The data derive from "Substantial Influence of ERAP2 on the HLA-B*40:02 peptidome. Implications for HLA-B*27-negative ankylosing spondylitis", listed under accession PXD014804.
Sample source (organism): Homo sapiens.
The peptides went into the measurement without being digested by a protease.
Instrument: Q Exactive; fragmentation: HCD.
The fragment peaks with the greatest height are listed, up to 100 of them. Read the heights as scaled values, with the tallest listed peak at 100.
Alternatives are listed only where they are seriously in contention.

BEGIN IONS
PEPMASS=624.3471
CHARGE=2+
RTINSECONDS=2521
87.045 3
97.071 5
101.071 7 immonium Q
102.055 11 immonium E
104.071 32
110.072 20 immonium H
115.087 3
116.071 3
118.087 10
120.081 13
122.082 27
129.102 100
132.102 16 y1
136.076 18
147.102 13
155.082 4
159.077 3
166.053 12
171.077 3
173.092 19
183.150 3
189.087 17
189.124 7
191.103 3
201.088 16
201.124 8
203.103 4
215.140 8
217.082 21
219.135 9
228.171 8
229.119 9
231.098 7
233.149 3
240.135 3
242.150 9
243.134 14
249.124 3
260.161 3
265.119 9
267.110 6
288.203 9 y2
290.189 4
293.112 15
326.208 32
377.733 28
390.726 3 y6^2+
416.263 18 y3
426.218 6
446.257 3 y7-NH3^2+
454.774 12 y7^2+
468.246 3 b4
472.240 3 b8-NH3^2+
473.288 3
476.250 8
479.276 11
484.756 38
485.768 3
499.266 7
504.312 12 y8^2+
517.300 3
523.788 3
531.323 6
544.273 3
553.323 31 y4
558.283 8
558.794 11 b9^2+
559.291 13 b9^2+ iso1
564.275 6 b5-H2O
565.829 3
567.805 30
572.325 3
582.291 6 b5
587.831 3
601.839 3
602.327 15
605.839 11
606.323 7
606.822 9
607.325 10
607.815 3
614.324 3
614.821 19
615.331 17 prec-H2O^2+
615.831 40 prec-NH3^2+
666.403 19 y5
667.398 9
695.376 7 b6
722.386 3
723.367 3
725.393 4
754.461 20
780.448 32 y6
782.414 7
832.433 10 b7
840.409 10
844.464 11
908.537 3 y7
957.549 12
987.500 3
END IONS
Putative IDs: {"(pyro)-QEVKNLHQRL": "99%"}
Formula: C54H90N18O16
Mass error: +1.1 ppm
Bond coverage: 8 of 9
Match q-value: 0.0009
From protein: Tyrosine-protein phosphatase non-receptor type 6 (PTPN6, P29350)
Residues: 254-263
Neutral mass: 1246.680 Da
Residues the ladder does not order: Q1-E2